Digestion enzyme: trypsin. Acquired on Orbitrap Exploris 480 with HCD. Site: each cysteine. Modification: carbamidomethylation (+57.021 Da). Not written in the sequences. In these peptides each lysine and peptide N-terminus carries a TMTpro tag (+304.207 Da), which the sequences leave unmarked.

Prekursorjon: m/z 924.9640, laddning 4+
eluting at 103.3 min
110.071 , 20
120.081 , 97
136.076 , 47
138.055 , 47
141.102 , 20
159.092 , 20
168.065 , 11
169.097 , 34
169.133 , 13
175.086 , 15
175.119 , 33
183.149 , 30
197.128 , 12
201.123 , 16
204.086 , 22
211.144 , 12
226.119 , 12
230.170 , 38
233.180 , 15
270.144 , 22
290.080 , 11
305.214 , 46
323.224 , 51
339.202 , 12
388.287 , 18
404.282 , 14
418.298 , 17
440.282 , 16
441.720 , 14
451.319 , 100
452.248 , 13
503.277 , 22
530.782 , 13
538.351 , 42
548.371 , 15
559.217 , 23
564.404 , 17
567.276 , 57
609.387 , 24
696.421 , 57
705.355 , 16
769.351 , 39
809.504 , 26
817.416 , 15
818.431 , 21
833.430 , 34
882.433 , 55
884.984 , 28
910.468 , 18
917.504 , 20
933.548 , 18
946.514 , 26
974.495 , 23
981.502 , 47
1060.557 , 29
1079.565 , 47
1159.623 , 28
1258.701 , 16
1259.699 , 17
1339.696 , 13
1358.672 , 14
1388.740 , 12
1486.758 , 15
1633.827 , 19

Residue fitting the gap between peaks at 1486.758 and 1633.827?
For a gap of 147.069, the match is phenylalanine (F), with residue mass 147.068.

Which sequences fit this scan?
M[Oxidation]DW[Oxidation]LVPATCEPIQSVFFFSGDKYYR (prob. 90%)

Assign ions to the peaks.
120.08 → imm(F)
567.28 → b2
882.43 → b4
1079.57 → y15^2+
136.08 → imm(Y)
981.50 → b5
305.21 → cleaved tag
769.35 → b3
175.12 → y1
559.22 → internal PATCE
974.50 → y13^2+
503.28 → b2-CH4SO
270.14 → internal PAT
818.43 → b4-CH4SO
159.09 → imm(W)
917.50 → b5-CH4SO
1633.83 → y10
910.47 → y12^2+
933.55 → y4
705.36 → b3-CH4SO
1486.76 → y9
817.42 → y10^2+
1358.67 → y20^2+
452.25 → b1
1339.70 → y8
339.20 → internal PIQ

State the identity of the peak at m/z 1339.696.
m/z 1339.696 is y8: the last 8 residues (FSGDKYYR), charge 1+.

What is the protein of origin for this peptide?
Vitronectin (VTN, P04004), residues 422 to 446.

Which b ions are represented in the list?
b1, b2, b3, b4 and b5.